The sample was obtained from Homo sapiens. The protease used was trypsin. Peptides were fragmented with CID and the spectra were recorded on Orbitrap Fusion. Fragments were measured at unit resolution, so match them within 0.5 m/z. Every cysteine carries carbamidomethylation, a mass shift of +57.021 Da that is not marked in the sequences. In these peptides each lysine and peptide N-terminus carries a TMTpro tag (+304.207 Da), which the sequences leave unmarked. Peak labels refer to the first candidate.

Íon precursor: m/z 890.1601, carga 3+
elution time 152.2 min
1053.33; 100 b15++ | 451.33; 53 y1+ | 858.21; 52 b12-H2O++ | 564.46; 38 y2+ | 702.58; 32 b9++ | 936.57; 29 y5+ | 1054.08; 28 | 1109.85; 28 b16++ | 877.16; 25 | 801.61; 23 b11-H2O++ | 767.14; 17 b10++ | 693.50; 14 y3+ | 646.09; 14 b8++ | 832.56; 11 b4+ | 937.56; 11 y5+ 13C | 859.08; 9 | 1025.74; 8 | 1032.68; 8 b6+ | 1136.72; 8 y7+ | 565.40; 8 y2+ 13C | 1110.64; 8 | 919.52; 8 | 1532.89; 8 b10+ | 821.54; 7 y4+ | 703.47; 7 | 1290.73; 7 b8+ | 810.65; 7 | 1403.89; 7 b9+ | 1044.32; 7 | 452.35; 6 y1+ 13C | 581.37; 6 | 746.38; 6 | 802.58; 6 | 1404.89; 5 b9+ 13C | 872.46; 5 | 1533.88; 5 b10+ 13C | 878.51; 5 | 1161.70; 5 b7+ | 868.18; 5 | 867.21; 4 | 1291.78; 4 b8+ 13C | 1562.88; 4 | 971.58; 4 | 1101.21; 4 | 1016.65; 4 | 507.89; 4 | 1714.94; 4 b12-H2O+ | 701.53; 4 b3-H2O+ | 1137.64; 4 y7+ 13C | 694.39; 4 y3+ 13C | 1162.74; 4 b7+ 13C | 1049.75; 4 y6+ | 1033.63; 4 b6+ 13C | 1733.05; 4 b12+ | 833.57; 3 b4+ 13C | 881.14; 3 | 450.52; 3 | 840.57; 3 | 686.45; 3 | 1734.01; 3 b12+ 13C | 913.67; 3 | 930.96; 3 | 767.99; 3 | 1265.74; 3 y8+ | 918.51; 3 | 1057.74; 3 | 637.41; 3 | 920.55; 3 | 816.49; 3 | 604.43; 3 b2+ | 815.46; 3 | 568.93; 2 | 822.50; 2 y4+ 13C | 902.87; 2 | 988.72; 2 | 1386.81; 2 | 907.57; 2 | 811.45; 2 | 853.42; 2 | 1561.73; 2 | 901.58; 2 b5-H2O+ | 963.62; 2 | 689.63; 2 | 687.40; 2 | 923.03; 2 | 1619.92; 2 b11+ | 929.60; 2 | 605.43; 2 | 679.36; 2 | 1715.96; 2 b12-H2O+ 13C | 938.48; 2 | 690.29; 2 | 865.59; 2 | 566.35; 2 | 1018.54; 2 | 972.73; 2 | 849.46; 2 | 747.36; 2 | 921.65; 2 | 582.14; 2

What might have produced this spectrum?
WIDISLEEIESIDQEIK
Estimated confidence: high, 99%

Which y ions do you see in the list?
y1, y2, y3, y4, y5, y6, y7 and y8.